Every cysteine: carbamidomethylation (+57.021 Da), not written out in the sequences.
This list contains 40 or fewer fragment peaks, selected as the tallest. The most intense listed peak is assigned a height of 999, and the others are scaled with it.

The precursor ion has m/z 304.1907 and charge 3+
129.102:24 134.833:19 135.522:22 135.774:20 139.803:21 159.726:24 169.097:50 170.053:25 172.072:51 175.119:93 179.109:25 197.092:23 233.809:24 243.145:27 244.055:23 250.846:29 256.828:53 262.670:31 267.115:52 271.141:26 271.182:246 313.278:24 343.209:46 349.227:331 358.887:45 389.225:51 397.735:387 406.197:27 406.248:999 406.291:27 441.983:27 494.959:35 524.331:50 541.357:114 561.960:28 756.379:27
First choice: VNGVPIRR
Reliability: 0.99
Runners-up: -
Modifications: none; Formula: C39H71N15O10; Calculated mass: 909.5508 Da; Mass error: -0.6 ppm; Bond coverage: 5 of 7; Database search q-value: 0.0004; Protein: Large ribosomal subunit protein eL6 (rpl6, P79071); Location: 88-95; Taxon: Schizosaccharomyces pombe; Observed mass: 909.550 Da
Peak assignments:
mz,ion
172.072,internal-NG
175.119,y1
197.092,b2-17
243.145,a3
262.670,y4-17^2+
271.141,b3
271.182,y4^2+
349.227,y6^2+
397.735,y7-17^2+
406.248,y7^2+
524.331,y4-17
541.357,y4

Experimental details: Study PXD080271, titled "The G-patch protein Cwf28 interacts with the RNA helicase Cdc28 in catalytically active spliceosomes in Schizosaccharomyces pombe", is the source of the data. organism=Schizosaccharomyces pombe. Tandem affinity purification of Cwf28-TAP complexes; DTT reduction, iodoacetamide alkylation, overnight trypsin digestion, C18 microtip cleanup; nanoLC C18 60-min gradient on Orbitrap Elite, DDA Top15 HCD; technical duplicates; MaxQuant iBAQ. Conditions of this sample: strain: h- cwf28-TAP::KanMX4; genotype: Cwf28 C-terminally TAP-tagged; material: tandem affinity purification eluate from cells; treatment: bait: Cwf28-TAP; medium: YE + 5S, 32 °C; extract: tandem affinity purification, tryptic digest. Digestion enzyme: trypsin. Fragmentation: HCD; instrument: LTQ Orbitrap Elite.